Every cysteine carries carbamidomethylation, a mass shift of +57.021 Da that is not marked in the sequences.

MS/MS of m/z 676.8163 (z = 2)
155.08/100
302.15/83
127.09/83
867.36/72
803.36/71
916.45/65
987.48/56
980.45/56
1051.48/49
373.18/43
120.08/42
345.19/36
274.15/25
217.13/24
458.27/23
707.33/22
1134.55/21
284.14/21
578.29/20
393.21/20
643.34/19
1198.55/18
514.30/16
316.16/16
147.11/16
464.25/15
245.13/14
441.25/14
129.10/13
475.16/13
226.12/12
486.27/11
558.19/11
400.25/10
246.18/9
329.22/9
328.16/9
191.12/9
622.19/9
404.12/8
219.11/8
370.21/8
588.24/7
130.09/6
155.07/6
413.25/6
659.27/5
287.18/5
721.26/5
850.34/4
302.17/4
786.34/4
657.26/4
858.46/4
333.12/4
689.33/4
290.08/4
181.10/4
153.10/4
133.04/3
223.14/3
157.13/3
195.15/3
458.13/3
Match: GPFALCENAM[Oxidation]VK
ID confidence: 0.99
Formula: C58H93N15O18S2
Calculated mass: 1351.6264 Da
Intensity explained: 90%
Backbone bonds with an ion: 10 of 11
From protein: Nucleoside-diphosphate-sugar pyrophosphorylase/translation initiation factor 2B gamma/epsilon subunits-like protein (Fjoh_0108, A5FNS9)
Taxon: Flavobacterium johnsoniae
Observed mass: 1351.618 Da
Matched peaks:
155.08/100 "b2"
302.15/83 "b3"
127.09/83 "a2"
867.36/72 "y7"
803.36/71 "y7-CH4SO"
916.45/65 "y8-CH4SO"
987.48/56 "y9-CH4SO"
980.45/56 "y8"
1051.48/49 "y9"
373.18/43 "b4"
120.08/42 "Imm-F"
345.19/36 "a4"
274.15/25 "a3"
217.13/24 "int(PF-CO)"
458.27/23 "a5"
707.33/22 "y6"
1134.55/21 "y10-CH4SO"
284.14/21 "b3-H2O"
578.29/20 "y5"
393.21/20 "y3"
643.34/19 "y6-CH4SO"
1198.55/18 "y10"
514.30/16 "y5-CH4SO"
316.16/16 "int(PFA)"
147.11/16 "y1"
464.25/15 "y4"
245.13/14 "int(PF)"
441.25/14 "unknown"
129.10/13 "y1-H2O"
475.16/13 "int(CENA)"
226.12/12 "unknown"
486.27/11 "b5"
558.19/11 "unknown"
400.25/10 "y4-CH4SO"
246.18/9 "y2"
329.22/9 "y3-CH4SO"
328.16/9 "unknown"
191.12/9 "int(FA-CO)"
622.19/9 "unknown"
404.12/8 "int(CEN)"
219.11/8 "int(FA)"
370.21/8 "unknown"
588.24/7 "unknown"
130.09/6 "y1-NH3"
155.07/6 "unknown"
413.25/6 "unknown"
659.27/5 "unknown"
287.18/5 "unknown"
721.26/5 "unknown"
850.34/4 "y7-NH3"
302.17/4 "unknown"
786.34/4 "unknown"
657.26/4 "unknown"
858.46/4 "unknown"
333.12/4 "int(NAM[Oxidation])"
689.33/4 "y6-H2O"
290.08/4 "int(CE)"
181.10/4 "unknown"
153.10/4 "unknown"
133.04/3 "Imm-C(cam)"
223.14/3 "unknown"
157.13/3 "unknown"
195.15/3 "unknown"
458.13/3 "unknown"

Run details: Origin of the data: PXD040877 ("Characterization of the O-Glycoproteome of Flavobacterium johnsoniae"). Sample species: Flavobacterium johnsoniae UW101. Conditions of this sample: strain: UW101; material: soluble fraction; extract: SDS-PAGE gel bands, trypsin digest. For digestion, trypsin was used. These spectra were measured on Orbitrap Fusion Lumos.